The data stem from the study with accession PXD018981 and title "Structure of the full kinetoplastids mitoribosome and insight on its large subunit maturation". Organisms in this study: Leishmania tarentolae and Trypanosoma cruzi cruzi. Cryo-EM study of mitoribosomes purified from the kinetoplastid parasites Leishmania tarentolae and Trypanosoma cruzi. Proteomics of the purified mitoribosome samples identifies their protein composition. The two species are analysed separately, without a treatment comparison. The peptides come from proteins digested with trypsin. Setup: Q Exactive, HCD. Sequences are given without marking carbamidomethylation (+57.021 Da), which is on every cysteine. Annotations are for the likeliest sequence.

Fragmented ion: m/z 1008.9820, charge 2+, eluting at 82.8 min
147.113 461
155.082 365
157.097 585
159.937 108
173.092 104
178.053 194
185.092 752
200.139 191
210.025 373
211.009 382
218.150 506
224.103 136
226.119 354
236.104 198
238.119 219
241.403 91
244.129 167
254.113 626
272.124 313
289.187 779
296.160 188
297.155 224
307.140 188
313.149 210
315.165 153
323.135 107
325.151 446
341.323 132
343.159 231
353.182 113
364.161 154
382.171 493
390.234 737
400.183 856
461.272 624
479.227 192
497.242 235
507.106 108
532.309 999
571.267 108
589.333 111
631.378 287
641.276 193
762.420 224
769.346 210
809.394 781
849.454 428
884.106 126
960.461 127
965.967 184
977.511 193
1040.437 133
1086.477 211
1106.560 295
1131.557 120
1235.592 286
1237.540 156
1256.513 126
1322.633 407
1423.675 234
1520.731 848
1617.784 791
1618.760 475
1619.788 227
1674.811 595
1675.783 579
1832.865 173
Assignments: 147.11: y1, 218.15: y2, 289.19: y3, 390.23: y4, 461.27: y5, 532.31: y6, 631.38: y7, 762.42: y8, 849.45: y9, 977.51: y10, 1106.56: y11, 1235.59: y12, 1322.63: y13, 1423.68: y14, 1520.73: y15, 1617.78: y16, 809.39: y16 2+, 1674.81: y17, 1832.87: y19, 185.09: b2, 272.12: b3, 343.16: b4, 400.18: b5, 497.24: b6, 200.14: y2-H2O, 254.11: b3-H2O, 325.15: b4-H2O, 382.17: b5-H2O, 479.23: b6-H2O, 1237.54: b13-H2O, 157.10: a2, 244.13: a3, 315.17: a4, 155.08: int(GP), 173.09: int(AT), 226.12: int(AGP), 296.16: int(PPT), 313.15: int(PSAG), 353.18: int(GPPT), 641.28: int(PPTSEE)
Top hit: SPSAGPPTSEEQSMVAATAAK
Confidence in the match: 0.99
Modified residues: none
Calculated monoisotopic mass: 2015.9470 Da
Error: +1.2 ppm
Intensity explained: 76%
Backbone bonds with an ion: 19 of 20
Measured neutral mass: 2015.949 Da
Order not shown by the fragments: S1-P2